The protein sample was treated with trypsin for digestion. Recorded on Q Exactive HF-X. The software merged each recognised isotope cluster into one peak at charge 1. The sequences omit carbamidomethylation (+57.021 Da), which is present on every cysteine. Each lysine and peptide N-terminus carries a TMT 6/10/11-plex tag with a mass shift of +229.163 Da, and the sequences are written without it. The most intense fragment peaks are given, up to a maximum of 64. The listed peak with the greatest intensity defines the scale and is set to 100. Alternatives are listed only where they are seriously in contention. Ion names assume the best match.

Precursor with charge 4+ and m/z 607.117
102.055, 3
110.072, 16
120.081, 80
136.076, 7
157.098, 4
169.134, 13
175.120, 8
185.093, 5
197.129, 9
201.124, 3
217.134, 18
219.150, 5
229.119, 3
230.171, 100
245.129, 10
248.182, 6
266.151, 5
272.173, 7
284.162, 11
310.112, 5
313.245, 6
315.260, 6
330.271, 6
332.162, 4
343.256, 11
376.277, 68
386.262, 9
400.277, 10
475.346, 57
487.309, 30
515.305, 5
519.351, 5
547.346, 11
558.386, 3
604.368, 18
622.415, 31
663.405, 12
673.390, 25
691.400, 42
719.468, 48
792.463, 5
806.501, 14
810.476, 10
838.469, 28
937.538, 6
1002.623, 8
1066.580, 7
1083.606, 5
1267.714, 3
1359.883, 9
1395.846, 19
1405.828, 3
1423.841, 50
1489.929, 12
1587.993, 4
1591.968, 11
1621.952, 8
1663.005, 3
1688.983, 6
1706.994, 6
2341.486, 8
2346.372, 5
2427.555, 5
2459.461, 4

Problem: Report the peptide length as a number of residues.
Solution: It has 16 residues.

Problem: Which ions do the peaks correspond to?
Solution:
376.277  y_1
475.346  y_2
622.415  y_3
719.468  y_4
806.501  y_5
1002.623  y_7
1359.883  y_8
1587.993  y_10
343.256  b_1
400.277  b_2
547.346  b_3
604.368  b_4
691.400  b_5
838.469  b_6
937.538  b_7
1066.580  b_8
1423.841  b_9
1706.994  b_12
673.390  b_5-18
1405.828  b_9-18
1688.983  b_12-18
315.260  a_1
519.351  a_3
663.405  a_5
810.476  a_6
1395.846  a_9
157.098  SP-28 internal
169.134  PV-28 internal
185.093  SP internal
197.129  PV internal
201.124  VE-28 internal
217.134  PF-28 internal
229.119  VE internal
245.129  PF internal
266.151  PVS-18 internal
284.162  PVS internal
332.162  SPF internal
487.309  EK internal
102.055  Imm-E
120.081  Imm-F
230.171  tag ion

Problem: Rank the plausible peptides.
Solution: LGFGSFVEKPVSPFVK (prob. 99%)